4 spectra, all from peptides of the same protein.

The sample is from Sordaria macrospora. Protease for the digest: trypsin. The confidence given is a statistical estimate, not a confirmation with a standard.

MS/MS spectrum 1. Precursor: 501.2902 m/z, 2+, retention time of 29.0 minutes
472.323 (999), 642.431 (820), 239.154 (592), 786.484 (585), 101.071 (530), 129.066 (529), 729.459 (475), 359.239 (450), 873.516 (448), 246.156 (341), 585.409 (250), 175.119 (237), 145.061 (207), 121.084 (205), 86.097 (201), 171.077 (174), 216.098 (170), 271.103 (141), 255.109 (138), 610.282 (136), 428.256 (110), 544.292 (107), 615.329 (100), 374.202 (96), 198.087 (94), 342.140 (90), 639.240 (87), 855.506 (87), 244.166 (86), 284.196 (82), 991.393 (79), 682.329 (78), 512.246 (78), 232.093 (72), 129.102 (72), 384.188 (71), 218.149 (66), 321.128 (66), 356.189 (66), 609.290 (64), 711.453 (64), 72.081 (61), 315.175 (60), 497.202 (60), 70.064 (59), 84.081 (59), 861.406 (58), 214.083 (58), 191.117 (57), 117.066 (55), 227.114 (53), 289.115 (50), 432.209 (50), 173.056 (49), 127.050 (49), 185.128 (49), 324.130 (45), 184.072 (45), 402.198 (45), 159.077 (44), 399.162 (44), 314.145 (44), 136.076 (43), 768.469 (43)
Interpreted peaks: 175.119 -> y1 +R, 246.156 -> y2 +A, 359.239 -> y3 +I, 472.323 -> y4 +L, 585.409 -> y5 +I, 642.431 -> y6 +G, 729.459 -> y7 +S, 786.484 -> y8 +G, 873.516 -> y9 +S, 129.066 -> b2 +GA, 216.098 -> b3 +S, 711.453 -> y7-H2O, 768.469 -> y8-H2O, 855.506 -> y9-H2O, 428.256 -> y9-H2O++, 198.087 -> b3-H2O, 255.109 -> b4-H2O, 342.140 -> b5-H2O, 399.162 -> b6-H2O, 512.246 -> b7-H2O, 101.071 -> a2, 117.066 -> internal SG-CO, 127.050 -> internal SG-H2O, 145.061 -> internal SG, 159.077 -> internal AS, 185.128 -> internal IA, 214.083 -> internal SGS-H2O, 232.093 -> internal SGS, 284.196 -> internal GIL, 289.115 -> internal SGSG, 86.097 -> immonium L/I
Peptide candidates:
* GASGSGILIAR | 99%

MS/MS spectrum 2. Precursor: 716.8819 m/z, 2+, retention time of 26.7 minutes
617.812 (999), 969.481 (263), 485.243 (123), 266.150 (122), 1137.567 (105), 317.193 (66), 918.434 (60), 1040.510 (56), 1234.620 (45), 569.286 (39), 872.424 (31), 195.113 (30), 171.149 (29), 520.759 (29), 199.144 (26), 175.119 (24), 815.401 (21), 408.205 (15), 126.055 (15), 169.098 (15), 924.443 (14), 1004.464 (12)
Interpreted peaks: 175.119 -> y1 +R, 317.193 -> y3 +AA, 815.401 -> y8, 408.205 -> y8++, 872.424 -> y9 +G, 969.481 -> y10 +P, 485.243 -> y10++, 1040.510 -> y11 +A, 520.759 -> y11++, 1137.567 -> y12 +P, 569.286 -> y12++, 1234.620 -> y13 +P, 617.812 -> y13++, 199.144 -> b2 +VV, 171.149 -> a2, 169.098 -> internal PA, 195.113 -> internal PP, 266.150 -> internal PPA
Peptide candidates:
* VVPPAPGPQASDAAR | 99%

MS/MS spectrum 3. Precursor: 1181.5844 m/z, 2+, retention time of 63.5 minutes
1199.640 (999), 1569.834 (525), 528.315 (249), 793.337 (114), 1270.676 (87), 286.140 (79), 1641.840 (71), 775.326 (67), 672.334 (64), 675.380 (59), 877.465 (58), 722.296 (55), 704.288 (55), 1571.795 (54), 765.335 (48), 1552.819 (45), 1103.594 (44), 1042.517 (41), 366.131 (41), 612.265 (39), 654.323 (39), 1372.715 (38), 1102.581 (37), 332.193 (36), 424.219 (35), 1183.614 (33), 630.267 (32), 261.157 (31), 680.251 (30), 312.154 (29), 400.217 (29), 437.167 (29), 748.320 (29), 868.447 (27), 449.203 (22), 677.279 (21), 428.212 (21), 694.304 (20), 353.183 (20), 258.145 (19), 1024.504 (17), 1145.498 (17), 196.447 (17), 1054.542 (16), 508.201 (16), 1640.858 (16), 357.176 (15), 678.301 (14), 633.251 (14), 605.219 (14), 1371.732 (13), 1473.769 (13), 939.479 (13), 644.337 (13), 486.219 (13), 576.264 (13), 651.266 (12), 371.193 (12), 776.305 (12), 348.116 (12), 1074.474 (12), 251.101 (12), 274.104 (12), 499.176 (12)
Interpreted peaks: 261.157 -> y2 +NK, 332.193 -> y3 +A, 528.315 -> y5 +PV, 675.380 -> y6 +F, 877.465 -> y8 +TT, 1102.581 -> y10 +PQ, 1199.640 -> y11 +P, 1270.676 -> y12 +A, 1371.732 -> y13 +T, 1569.834 -> y15 +PT, 1640.858 -> y16 +A, 286.140 -> b3 +DGI, 449.203 -> b4 +Y, 651.266 -> b6 +SD, 722.296 -> b7 +A, 793.337 -> b8 +A, 1552.819 -> y15-NH3, 633.251 -> b6-H2O, 704.288 -> b7-H2O, 775.326 -> b8-H2O, 1074.474 -> b11-H2O, 1145.498 -> b12-H2O, 258.145 -> a3, 694.304 -> a7, 251.101 -> internal YS, 274.104 -> internal SDA, 348.116 -> internal YSD-H2O, 366.131 -> internal YSD, 371.193 -> internal APTT, 424.219 -> internal PPQT, 428.212 -> internal PQTT, 437.167 -> internal YSDA, 672.334 -> internal PPQTTF
Peptide candidates:
* DGIYSDAAPTTAPPQTTFPVANK | 99%

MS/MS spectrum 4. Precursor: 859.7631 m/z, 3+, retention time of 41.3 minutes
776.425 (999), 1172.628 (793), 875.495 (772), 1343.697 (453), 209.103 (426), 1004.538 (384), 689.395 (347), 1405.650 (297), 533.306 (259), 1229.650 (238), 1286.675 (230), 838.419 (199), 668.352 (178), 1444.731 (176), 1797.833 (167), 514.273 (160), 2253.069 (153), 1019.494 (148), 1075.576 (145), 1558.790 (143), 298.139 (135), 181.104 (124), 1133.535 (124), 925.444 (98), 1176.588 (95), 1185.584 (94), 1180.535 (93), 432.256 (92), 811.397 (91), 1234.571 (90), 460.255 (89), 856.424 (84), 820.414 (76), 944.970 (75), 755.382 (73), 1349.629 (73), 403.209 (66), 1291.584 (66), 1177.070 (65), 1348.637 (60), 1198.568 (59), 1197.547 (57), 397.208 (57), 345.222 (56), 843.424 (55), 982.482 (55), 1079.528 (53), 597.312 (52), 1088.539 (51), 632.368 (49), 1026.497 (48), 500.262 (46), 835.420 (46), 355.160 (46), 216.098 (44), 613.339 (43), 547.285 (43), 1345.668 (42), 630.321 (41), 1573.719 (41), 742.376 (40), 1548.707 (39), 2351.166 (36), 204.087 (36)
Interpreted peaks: 345.222 -> y3 +GIR, 432.256 -> y4 +S, 533.306 -> y5 +T, 632.368 -> y6 +V, 689.395 -> y7 +G, 776.425 -> y8 +S, 875.495 -> y9 +V, 1004.538 -> y10 +E, 1075.576 -> y11 +A, 1172.628 -> y12 +P, 1229.650 -> y13 +G, 1286.675 -> y14 +G, 1343.697 -> y15 +G, 1444.731 -> y16 +T, 1558.790 -> y17 +N, 209.103 -> b2 +HA, 403.209 -> b4 +PP, 500.262 -> b5 +P, 597.312 -> b6 +P, 668.352 -> b7 +A, 755.382 -> b8 +S, 856.424 -> b9 +T, 1019.494 -> b10 +Y, 1133.535 -> b11 +N, 1234.571 -> b12 +T, 1348.637 -> b14 +GG, 1405.650 -> b15 +G, 1573.719 -> b17 +PA, 982.482 -> y21-NH3++, 1079.528 -> y23-NH3++, 2351.166 -> y25-H2O, 1176.588 -> y25-NH3++, 838.419 -> b9-H2O, 216.098 -> internal NT, 298.139 -> internal PAE, 355.160 -> internal GPAE, 397.208 -> internal PAEV, 460.255 -> internal PPPPA, 547.285 -> internal PPPPAS, 1349.629 -> b14 M+1
Peptide candidates:
* HAPPPPASTYNTGGGPAEVSGVTSGIR | 99%

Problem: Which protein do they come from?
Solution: Ysc84 actin-binding domain-containing protein (SMACR_08560, A0A8S9A4L9).

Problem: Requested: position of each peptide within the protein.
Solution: DGIYSDAAPTTAPPQTTFPVANK (138-160), GASGSGILIAR (202-212), HAPPPPASTYNTGGGPAEVSGVTSGIR (580-606), VVPPAPGPQASDAAR (622-636).

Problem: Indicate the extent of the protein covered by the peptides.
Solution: 76 of 722 amino acid residues (11%).